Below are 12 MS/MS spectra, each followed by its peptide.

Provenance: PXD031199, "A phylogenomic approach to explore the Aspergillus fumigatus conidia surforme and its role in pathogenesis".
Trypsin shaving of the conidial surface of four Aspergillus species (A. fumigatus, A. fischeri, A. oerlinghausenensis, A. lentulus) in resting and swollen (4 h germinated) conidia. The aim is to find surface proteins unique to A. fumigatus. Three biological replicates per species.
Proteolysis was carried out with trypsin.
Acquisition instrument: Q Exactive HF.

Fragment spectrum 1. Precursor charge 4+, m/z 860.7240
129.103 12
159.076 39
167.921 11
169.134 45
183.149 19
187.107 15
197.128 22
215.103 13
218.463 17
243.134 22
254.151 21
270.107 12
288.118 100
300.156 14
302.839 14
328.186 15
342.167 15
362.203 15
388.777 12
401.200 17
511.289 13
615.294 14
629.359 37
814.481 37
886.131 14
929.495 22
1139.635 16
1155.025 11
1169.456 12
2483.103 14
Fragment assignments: 362.203 -> y3 +NTK; 629.359 -> y6 +GPI; 814.481 -> y8 +GK; 929.495 -> y9 +D; 1139.635 -> y11 +PI; 159.076 -> b2 +TG; 288.118 -> b3 +E; 401.200 -> b4 +I; 615.294 -> b6 +VD; 129.103 -> y1-H2O; 270.107 -> b3-H2O; 169.134 -> internal VP-CO; 187.107 -> internal VD-CO; 197.128 -> internal VP; 215.103 -> internal VD; 243.134 -> internal EI; 254.151 -> internal PVG; 300.156 -> internal GEI; 328.186 -> internal IVD; 511.289 -> internal PIDGK
Hits:
#1 TGEIVDVPVGPELLGRVVDALGNPIDGKGPINTK: 90%

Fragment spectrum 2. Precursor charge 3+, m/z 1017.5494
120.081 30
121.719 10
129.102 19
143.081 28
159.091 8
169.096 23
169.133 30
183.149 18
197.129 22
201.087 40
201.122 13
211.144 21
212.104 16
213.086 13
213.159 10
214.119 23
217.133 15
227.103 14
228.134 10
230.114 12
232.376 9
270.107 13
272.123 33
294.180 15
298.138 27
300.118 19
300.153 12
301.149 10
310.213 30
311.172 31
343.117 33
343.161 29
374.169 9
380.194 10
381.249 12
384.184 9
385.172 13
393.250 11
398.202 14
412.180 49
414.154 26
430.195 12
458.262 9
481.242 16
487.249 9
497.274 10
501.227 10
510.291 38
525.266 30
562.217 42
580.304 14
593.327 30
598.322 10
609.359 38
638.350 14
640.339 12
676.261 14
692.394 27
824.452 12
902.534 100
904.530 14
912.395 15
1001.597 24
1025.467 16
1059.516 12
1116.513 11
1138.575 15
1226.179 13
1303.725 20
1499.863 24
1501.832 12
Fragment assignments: 294.180 -> y2 +FK; 393.250 -> y3 +V; 197.129 -> y3++; 593.327 -> y5 +AE; 692.394 -> y6 +V; 902.534 -> y8 +PI; 1001.597 -> y9 +V; 1303.725 -> y12 +NST; 1499.863 -> y14 +PV; 143.081 -> b2 +AA; 214.119 -> b3 +A; 343.161 -> b4 +E; 501.227 -> b6 +AS; 912.395 -> b10; 1138.575 -> b12 +IL; 129.102 -> y1-H2O; 272.123 -> internal AAE; 298.138 -> internal PEA; 300.153 -> internal VAE; 301.149 -> internal VNS; 310.213 -> internal VPI; 311.172 -> internal NPV; 381.249 -> internal PIVA; 385.172 -> internal EASP; 398.202 -> internal SNPV; 412.180 -> internal PEAN; 510.291 -> internal PIVAE; 525.266 -> internal PEANI; 598.322 -> internal PVNSTV; 609.359 -> internal PIVAEV; 638.350 -> internal PEANIL; 120.081 -> immonium F
Hits:
#1 AAAEASPEANILVISNPVNSTVPIVAEVFK: 85%

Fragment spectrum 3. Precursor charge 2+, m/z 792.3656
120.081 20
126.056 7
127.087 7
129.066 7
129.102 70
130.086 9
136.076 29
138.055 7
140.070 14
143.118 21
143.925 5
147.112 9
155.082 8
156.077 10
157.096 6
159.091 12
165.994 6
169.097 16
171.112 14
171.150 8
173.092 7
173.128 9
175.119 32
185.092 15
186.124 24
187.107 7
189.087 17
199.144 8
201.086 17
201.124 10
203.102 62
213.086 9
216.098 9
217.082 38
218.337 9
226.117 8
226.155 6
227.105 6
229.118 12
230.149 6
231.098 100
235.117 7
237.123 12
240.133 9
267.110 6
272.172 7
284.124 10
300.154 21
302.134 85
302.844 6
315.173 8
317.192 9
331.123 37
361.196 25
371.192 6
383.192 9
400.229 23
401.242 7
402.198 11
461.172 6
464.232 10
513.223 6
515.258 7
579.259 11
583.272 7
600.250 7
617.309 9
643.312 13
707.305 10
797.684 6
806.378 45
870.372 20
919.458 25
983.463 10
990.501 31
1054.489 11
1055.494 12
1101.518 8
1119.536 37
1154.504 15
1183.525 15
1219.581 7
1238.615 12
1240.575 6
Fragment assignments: 175.119 -> y1 +R; 317.192 -> y3 +AA; 464.232 -> y4 +M[+15.9949]; 579.259 -> y5 +D; 707.305 -> y6 +Q; 870.372 -> y7 +Y; 983.463 -> y8 +L; 1054.489 -> y9 +A; 1183.525 -> y10 +E; 231.098 -> b2 +TE; 302.134 -> b3 +A; 400.229 -> y4-CH4SO; 515.258 -> y5-CH4SO; 643.312 -> y6-CH4SO; 806.378 -> y7-CH4SO; 919.458 -> y8-CH4SO; 990.501 -> y9-CH4SO; 1119.536 -> y10-CH4SO; 213.086 -> b2-H2O; 284.124 -> b3-H2O; 383.192 -> b4-H2O; 583.272 -> b6-H2O; 203.102 -> a2; 300.154 -> internal EAV; 371.192 -> internal AVEA; 136.076 -> immonium Y; 1055.494 -> y9 iso1
Hits:
#1 TEAVEALYQDM[+15.9949]AAR: 90%

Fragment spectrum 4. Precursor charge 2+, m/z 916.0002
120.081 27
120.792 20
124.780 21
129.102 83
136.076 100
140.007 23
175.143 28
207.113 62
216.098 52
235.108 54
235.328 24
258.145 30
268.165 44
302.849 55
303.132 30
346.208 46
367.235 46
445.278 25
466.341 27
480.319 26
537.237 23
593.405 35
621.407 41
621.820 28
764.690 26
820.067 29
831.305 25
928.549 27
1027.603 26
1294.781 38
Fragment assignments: 346.208 -> y3 +AQK; 445.278 -> y4 +V; 928.549 -> y8; 1027.603 -> y9 +V; 1294.781 -> y12 +PGI; 235.108 -> b2 +YA; 537.237 -> b5 +TNS; 129.102 -> y1-H2O; 258.145 -> y2-NH3; 207.113 -> a2; 268.165 -> internal PGI; 303.132 -> internal TNS; 367.235 -> internal PGIV; 480.319 -> internal PGIVL; 593.405 -> internal PGIVLL; 136.076 -> immonium Y
Hits:
#1 YATNSPGIVLLQEVAQK: 90%

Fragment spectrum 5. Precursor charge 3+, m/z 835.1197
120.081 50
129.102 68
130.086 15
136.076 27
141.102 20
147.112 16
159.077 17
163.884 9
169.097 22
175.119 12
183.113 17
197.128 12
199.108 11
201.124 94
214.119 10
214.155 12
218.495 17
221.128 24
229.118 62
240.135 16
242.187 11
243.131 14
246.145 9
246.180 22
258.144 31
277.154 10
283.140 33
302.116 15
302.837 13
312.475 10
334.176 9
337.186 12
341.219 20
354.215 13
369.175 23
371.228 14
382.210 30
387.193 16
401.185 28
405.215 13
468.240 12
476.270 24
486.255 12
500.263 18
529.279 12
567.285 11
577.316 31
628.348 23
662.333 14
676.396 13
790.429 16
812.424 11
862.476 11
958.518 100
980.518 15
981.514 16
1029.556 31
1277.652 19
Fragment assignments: 147.112 -> y1 +K; 246.180 -> y2 +V; 476.270 -> y4 +TE; 577.316 -> y5 +T; 790.429 -> y7 +NV; 958.518 -> y9 +PA; 1029.556 -> y10 +A; 229.118 -> b2 +VE; 486.255 -> b5 +TGV; 129.102 -> y1-H2O; 130.086 -> y1-NH3; 369.175 -> b4-H2O; 468.240 -> b5-H2O; 201.124 -> a2; 141.102 -> internal AP-CO; 159.077 -> internal TG; 169.097 -> internal AP; 214.119 -> internal NV; 240.135 -> internal APA; 242.187 -> internal IK; 258.144 -> internal TGV; 283.140 -> internal PAN; 302.116 -> internal PGM[+15.9949]; 371.228 -> internal TGVI; 382.210 -> internal PANV; 401.185 -> internal PGM[+15.9949]V; 120.081 -> immonium F
Hits:
#1 VETGVIKPGM[+15.9949]VVTFAPANVTTEVK: 98%

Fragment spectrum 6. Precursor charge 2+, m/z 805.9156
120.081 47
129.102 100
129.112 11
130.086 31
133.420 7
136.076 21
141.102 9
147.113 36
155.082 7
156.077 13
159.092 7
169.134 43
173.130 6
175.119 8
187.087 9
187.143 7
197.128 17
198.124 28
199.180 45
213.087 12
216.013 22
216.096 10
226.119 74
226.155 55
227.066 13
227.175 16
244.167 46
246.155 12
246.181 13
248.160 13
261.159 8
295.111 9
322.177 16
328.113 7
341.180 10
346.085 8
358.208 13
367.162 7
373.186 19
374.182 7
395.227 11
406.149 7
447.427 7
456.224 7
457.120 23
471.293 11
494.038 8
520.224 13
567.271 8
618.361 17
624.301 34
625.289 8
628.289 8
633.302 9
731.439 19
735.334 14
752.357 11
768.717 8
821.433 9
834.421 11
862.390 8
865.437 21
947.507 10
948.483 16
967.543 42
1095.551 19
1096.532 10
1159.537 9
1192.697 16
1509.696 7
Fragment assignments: 147.113 -> y1 +K; 248.160 -> y2 +T; 395.227 -> y3 +F; 567.271 -> y5 +GD; 624.301 -> y6 +G; 752.357 -> y7 +Q; 865.437 -> y8 +L; 1159.537 -> y10 +FM[+15.9949]; 227.175 -> b2 +II; 129.102 -> y1-H2O; 130.086 -> y1-NH3; 735.334 -> y7-NH3; 199.180 -> a2; 373.186 -> internal PQF; 520.224 -> internal PQFM[+15.9949]; 633.302 -> internal PQFM[+15.9949]L; 120.081 -> immonium F
Hits:
#1 IIPQFM[+15.9949]LQGGDFTK: 99%

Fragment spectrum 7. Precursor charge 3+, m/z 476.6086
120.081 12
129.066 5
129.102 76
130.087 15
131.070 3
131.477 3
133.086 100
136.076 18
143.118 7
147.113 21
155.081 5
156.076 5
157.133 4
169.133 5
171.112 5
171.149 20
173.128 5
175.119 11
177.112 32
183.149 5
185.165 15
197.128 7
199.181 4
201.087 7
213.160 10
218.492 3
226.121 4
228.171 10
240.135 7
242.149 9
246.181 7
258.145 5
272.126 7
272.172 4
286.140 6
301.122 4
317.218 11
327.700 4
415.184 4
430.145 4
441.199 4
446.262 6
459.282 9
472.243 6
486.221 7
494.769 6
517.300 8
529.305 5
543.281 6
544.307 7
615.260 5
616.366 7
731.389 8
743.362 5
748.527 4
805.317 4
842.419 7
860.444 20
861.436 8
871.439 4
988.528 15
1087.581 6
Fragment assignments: 147.113 -> y1 +K; 246.181 -> y2 +V; 317.218 -> y3 +A; 446.262 -> y4 +E; 517.300 -> y5 +A; 616.366 -> y6 +V; 731.389 -> y7 +D; 860.444 -> y8 +E; 988.528 -> y9 +K; 494.769 -> y9++; 1087.581 -> y10 +V; 544.307 -> y10++; 129.066 -> b2 +GA; 242.149 -> b3 +I; 129.102 -> y1-H2O; 130.087 -> y1-NH3; 228.171 -> y2-H2O; 842.419 -> y8-H2O; 272.126 -> internal AEA; 286.140 -> internal DVA; 415.184 -> internal EDVA; 472.243 -> internal VKED
Hits:
#1 GAIVVKEDVAEAVK: 99%

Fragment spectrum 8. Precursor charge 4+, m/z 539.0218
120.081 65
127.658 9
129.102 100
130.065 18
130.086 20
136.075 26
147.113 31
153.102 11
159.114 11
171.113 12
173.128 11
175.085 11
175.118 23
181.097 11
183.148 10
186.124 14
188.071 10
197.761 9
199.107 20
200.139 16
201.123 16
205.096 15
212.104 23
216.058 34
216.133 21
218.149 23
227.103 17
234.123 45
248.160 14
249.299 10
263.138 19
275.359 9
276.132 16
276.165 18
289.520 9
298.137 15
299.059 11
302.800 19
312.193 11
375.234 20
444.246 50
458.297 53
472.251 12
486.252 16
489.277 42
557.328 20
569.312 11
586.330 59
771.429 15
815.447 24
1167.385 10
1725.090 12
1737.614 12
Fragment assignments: 175.118 -> y1 +R; 276.165 -> y2 +T; 375.234 -> y3 +V; 489.277 -> y4 +N; 586.330 -> y5 +P; 486.252 -> b4; 472.251 -> y4-NH3
Hits:
#1 KLEDLSPSTHNMDVPNVTR: 90%

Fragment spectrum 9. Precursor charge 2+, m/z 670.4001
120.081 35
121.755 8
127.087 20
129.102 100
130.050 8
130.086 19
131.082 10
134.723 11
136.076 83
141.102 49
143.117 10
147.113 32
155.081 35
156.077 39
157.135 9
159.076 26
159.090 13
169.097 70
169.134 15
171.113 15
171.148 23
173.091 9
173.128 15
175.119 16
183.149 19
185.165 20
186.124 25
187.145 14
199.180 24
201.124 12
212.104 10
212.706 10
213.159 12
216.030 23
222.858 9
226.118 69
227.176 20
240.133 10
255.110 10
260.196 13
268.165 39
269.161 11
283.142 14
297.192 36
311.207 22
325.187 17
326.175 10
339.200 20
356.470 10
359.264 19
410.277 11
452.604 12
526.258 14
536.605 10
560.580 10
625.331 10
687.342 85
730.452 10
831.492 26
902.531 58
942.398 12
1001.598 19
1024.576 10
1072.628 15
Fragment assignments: 147.113 -> y1 +K; 260.196 -> y2 +L; 359.264 -> y3 +V; 730.452 -> y7; 831.492 -> y8 +T; 902.531 -> y9 +A; 1001.598 -> y10 +V; 1072.628 -> y11 +A; 171.113 -> b2 +IG; 268.165 -> b3 +P; 339.200 -> b4 +A; 129.102 -> y1-H2O; 130.086 -> y1-NH3; 143.117 -> a2; 311.207 -> a4; 226.118 -> internal GPA; 325.187 -> internal GPAV
Hits:
#1 IGPAVATGNTVVLK: 99%

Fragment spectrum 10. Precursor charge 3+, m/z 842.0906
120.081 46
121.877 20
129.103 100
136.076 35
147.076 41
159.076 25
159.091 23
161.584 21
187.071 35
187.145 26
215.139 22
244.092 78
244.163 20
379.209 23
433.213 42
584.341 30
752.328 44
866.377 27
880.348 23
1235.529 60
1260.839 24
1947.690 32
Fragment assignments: 433.213 -> y4; 752.328 -> y7 +GFD; 866.377 -> y8 +N; 1235.529 -> y12; 187.071 -> b2 +DA; 244.092 -> b3 +G; 584.341 -> b6 +LKV; 159.076 -> a2; 379.209 -> internal LHGA; 120.081 -> immonium F
Hits:
#1 DAGLKVVIDLHGAPGSQNGFDNSGR: 90%

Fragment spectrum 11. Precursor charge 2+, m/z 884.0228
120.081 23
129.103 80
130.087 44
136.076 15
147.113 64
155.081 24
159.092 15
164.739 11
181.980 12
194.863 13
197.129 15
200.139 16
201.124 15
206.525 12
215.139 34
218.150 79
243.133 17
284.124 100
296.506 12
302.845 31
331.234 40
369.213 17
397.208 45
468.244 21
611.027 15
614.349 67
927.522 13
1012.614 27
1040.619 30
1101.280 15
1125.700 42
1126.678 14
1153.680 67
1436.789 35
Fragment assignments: 147.113 -> y1 +K; 218.150 -> y2 +A; 331.234 -> y3 +L; 614.349 -> y6 +PGE; 243.133 -> b2 +EI; 927.522 -> b8; 1040.619 -> b9 +I; 1153.680 -> b10 +L; 1436.789 -> b13 +PGE; 129.103 -> y1-H2O; 130.087 -> y1-NH3; 200.139 -> y2-H2O; 201.124 -> y2-NH3; 215.139 -> a2; 1012.614 -> a9; 1125.700 -> a10; 155.081 -> internal PG; 284.124 -> internal PGE; 397.208 -> internal LPGE; 468.244 -> internal PGELA
Hits:
#1 EIQTSVRLILPGELAK: 90%

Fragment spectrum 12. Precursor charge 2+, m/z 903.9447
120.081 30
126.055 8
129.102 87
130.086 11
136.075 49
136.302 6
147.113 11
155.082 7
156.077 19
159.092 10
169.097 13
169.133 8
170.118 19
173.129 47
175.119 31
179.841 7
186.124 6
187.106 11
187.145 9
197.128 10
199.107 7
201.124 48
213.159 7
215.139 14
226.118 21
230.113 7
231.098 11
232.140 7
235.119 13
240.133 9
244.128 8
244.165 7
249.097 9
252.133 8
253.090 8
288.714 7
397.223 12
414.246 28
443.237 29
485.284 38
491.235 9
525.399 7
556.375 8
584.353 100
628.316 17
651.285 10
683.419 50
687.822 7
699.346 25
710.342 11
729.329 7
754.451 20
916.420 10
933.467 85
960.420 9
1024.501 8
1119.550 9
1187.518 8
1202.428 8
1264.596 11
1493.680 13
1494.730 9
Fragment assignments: 175.119 -> y1 +R; 232.140 -> y2 +G; 443.237 -> y4 +PN; 628.316 -> y6 +GQ; 699.346 -> y7 +A; 933.467 -> y9 +PH; 1119.550 -> y10 +W; 1493.680 -> y14; 201.124 -> b2 +TV; 687.822 -> y13-H2O++; 173.129 -> a2; 491.235 -> internal PHAGQ; 159.092 -> immonium W
Hits:
#1 TVITESGWPHAGQPNGR: 99%